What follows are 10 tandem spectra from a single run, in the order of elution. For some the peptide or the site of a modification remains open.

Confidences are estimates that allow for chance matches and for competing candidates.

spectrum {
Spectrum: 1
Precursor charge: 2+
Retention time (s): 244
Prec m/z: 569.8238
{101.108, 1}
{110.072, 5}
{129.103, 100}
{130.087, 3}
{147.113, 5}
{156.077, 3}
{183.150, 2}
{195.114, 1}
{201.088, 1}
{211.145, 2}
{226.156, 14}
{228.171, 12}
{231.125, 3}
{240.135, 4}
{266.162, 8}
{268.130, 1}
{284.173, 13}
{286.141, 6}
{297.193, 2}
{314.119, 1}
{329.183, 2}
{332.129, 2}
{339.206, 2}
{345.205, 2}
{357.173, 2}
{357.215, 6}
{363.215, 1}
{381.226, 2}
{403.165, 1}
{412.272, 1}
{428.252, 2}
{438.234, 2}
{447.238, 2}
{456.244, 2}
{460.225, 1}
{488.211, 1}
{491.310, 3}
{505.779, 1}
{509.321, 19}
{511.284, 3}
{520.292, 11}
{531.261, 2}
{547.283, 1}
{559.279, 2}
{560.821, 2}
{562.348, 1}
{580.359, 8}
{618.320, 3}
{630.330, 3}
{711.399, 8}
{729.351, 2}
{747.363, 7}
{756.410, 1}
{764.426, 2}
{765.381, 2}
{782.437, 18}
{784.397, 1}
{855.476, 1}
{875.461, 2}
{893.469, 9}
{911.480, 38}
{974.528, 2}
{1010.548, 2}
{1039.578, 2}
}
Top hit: VKEAMAPKHK 99%
Formula: C50H87N15O13S
Intensity explained: 84%
Assigned peaks:
y1: 147.113
y2: 284.173
y3: 412.272
y4: 509.321
y5: 580.359
y6: 711.399
y7: 782.437
y8: 911.480
y8^2: 456.244
y9: 1039.578
y9^2: 520.292
b2: 228.171
b3: 357.215
b4: 428.252
b6: 630.330
b8: 855.476
y1-H2O: 129.103
y1-NH3: 130.087
y2-H2O: 266.162
y4-H2O: 491.310
y8-H2O: 893.469
y8-H2O^2: 447.238
y9-H2O^2: 511.284
b2-NH3: 211.145
b3-H2O: 339.206
b9-H2O: 974.528
p-H2O^2: 560.821
int(EA): 201.088
int(PK): 226.156
int(APK): 297.193
int(EAM-H2O): 314.119
int(KEA): 329.183
int(EAM): 332.129
int(PKH): 363.215
int(EAMA): 403.165
int(KEAM): 460.225
immonium K: 101.108
immonium H: 110.072

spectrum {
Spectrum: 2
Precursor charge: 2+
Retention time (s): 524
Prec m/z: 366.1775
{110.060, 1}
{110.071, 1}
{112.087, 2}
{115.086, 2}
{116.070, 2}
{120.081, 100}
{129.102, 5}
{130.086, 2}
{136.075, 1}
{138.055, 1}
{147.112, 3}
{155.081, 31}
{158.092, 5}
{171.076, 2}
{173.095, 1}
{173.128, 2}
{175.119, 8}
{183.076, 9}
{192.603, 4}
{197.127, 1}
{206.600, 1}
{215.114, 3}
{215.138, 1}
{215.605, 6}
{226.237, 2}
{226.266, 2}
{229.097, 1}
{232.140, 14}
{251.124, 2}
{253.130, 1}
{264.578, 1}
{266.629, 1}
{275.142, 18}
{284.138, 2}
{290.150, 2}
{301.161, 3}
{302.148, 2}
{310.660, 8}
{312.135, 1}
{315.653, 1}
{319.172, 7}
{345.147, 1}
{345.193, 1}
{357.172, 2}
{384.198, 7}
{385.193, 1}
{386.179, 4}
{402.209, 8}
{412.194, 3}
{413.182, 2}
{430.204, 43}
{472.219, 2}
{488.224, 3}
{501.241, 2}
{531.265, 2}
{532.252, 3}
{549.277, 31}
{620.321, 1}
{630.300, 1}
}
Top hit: [Gln->pyro-Glu]-QAVMSGR 60%
Assigned peaks:
y1: 175.119
y2: 232.140
y3: 319.172
y5: 549.277
y5^2: 275.142
y6: 620.321
y6^2: 310.660
b2: 183.076
b4: 413.182
y1-NH3: 158.092
y2-NH3: 215.114
y3-H2O: 301.161
y3-NH3: 302.148
y5-H2O: 531.265
y5-NH3: 532.252
y5-NH3^2: 266.629
a2: 155.081
p-H2O^2: 357.172
immonium R-NH3: 112.087

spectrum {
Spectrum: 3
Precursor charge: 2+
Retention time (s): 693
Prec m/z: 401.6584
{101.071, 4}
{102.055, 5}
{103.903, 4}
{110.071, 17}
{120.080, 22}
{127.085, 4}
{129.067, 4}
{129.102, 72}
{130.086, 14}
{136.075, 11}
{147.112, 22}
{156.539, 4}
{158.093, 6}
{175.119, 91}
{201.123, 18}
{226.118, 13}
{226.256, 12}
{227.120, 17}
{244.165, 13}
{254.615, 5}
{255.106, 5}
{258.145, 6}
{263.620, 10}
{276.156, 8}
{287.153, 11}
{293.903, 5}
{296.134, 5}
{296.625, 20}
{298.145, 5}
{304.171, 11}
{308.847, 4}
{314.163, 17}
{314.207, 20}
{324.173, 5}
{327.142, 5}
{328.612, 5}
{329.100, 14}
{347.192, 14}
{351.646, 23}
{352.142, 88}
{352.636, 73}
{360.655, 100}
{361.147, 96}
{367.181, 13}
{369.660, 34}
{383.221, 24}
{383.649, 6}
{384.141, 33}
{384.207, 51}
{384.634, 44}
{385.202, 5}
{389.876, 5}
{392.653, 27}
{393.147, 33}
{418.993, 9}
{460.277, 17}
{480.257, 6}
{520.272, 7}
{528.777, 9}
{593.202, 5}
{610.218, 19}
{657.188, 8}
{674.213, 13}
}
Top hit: none found

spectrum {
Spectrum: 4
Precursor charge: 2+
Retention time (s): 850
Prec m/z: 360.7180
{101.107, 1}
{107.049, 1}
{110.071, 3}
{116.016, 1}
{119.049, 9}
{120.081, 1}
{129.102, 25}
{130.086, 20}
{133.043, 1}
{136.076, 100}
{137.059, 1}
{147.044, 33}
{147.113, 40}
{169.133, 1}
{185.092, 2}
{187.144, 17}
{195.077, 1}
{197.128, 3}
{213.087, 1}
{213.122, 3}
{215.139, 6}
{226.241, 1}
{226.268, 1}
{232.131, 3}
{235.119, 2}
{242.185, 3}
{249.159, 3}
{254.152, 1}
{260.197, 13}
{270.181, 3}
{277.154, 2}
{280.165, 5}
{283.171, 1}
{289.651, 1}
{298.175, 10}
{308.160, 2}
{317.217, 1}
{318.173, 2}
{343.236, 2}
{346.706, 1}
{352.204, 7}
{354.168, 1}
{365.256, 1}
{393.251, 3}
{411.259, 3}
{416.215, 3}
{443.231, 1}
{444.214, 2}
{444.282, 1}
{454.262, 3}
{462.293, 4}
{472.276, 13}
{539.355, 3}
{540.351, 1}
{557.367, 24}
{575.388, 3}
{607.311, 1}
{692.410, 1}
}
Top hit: no peptide assigned

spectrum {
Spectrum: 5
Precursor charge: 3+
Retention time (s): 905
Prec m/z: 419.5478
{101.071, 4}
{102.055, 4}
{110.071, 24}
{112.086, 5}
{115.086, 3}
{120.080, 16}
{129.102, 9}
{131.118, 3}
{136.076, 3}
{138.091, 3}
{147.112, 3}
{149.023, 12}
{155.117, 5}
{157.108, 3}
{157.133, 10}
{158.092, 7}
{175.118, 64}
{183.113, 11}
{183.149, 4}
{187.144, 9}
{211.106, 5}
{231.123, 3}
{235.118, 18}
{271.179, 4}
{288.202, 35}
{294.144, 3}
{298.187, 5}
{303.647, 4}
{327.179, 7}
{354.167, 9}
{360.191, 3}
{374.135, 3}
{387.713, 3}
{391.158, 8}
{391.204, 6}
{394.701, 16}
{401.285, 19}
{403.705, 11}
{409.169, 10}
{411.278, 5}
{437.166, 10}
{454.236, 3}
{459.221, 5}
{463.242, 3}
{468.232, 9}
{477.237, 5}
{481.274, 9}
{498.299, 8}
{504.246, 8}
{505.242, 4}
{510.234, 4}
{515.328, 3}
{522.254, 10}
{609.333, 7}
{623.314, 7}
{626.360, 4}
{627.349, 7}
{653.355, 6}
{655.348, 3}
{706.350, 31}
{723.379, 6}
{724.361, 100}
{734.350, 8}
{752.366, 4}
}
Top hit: none found

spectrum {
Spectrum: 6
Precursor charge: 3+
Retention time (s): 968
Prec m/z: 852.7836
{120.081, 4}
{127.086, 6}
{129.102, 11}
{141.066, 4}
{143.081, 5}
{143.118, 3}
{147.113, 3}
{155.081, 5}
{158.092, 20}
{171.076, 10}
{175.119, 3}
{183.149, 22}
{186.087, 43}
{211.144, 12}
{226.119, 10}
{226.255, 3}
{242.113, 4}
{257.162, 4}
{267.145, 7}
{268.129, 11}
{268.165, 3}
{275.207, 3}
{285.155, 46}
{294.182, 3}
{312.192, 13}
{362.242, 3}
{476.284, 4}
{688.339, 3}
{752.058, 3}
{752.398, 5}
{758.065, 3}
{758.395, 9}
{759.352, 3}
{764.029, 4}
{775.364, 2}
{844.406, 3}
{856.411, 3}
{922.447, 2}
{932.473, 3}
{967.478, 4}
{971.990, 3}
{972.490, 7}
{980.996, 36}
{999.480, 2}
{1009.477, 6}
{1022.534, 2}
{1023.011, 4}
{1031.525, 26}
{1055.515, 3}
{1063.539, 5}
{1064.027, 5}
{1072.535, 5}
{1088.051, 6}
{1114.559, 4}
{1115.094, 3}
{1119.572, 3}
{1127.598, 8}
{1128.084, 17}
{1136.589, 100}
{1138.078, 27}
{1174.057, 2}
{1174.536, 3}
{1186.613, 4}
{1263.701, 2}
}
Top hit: NAVPITPTLNREQLSTSEENSKK 99%
Formula: C107H182N32O40
Intensity explained: 70%
Assigned peaks:
y1: 147.113
y2: 275.207
y3: 362.242
y4: 476.284
y8: 922.447
y9: 1009.477
y16^2: 932.473
y17^2: 980.996
y18^2: 1031.525
y20^2: 1136.589
y20^3: 758.065
b2: 186.087
b3: 285.155
y1-H2O: 129.102
y17-H2O^2: 971.990
y17-NH3^2: 972.490
y18-NH3^2: 1023.011
y20-NH3^2: 1128.084
b3-H2O: 267.145
b3-NH3: 268.129
a2: 158.092
a3: 257.162
int(PI-CO): 183.149
int(PI): 211.144
int(AVP): 268.165
int(PIT-H2O): 294.182
int(PIT): 312.192

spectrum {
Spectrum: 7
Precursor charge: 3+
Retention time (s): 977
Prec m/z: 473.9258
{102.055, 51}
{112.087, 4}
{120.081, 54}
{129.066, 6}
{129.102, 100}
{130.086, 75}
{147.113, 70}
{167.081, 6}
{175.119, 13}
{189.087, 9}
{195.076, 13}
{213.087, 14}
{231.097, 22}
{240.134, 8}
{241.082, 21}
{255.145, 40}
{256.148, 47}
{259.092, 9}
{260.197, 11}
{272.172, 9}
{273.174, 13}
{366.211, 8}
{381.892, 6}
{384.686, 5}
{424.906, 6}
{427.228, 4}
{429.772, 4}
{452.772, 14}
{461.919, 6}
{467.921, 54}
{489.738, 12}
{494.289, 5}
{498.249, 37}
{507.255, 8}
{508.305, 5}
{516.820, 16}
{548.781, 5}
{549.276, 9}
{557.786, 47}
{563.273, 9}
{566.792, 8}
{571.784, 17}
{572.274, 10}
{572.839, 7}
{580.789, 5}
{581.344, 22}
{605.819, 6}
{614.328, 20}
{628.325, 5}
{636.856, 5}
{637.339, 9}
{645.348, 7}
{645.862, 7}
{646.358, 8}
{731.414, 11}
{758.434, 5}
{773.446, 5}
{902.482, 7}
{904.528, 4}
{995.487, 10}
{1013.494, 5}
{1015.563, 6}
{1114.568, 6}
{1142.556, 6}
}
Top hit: none found

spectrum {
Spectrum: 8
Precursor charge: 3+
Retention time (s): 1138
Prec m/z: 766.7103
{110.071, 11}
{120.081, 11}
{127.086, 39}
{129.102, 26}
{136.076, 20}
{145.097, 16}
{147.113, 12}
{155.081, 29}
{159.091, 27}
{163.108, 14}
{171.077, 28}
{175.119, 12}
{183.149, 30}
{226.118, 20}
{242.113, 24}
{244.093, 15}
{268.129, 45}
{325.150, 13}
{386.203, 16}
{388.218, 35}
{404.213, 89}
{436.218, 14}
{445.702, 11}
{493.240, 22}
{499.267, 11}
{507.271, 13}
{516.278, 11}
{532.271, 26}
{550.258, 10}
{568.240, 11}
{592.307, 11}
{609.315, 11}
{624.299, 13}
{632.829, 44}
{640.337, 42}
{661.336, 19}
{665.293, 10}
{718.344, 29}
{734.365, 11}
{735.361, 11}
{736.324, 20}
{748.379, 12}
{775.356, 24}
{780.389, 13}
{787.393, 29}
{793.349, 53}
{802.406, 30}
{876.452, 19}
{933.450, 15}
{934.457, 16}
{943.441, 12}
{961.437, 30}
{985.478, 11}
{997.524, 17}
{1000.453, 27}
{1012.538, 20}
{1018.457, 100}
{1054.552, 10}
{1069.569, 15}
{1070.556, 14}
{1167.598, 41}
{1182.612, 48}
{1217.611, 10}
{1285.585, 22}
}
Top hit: unassigned

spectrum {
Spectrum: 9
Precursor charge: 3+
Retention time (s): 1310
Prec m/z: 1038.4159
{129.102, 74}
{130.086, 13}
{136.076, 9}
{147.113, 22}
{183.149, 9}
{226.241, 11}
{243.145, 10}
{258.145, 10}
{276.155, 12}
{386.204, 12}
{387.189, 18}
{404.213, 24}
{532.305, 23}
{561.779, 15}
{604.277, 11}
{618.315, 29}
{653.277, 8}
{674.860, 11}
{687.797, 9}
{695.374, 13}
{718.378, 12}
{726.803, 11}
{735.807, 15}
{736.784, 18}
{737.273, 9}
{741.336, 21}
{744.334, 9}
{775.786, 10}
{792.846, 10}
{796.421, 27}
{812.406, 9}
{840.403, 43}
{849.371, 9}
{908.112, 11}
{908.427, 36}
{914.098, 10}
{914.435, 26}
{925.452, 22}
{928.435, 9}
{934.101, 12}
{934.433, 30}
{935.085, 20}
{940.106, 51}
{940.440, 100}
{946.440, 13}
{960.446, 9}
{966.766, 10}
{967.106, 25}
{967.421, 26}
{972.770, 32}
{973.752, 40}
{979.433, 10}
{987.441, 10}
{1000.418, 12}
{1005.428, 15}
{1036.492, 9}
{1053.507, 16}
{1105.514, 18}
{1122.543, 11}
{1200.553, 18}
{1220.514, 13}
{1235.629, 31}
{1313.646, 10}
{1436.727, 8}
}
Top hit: unidentified

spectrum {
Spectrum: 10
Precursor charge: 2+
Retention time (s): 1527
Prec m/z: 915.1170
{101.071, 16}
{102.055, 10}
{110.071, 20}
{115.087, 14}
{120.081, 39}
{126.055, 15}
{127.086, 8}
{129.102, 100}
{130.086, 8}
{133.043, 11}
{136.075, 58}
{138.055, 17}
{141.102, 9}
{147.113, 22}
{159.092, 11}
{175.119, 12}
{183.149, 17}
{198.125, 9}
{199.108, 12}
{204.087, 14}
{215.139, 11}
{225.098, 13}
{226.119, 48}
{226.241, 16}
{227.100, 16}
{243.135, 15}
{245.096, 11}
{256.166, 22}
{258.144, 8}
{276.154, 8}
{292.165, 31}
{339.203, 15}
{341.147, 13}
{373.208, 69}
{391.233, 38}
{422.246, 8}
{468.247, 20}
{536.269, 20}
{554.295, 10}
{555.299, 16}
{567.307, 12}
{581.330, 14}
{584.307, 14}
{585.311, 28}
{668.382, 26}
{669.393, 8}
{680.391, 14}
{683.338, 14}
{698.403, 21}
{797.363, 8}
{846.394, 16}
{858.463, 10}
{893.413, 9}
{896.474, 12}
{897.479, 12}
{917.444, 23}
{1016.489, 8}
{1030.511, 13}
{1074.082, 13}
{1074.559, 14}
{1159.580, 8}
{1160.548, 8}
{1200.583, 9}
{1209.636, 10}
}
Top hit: no confident match

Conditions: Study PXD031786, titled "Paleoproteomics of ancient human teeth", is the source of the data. The specimen is from Homo sapiens. Sample conditions: material: ancient tooth. The digestion used trypsin. Mass spectrometer used: Orbitrap Exploris 480.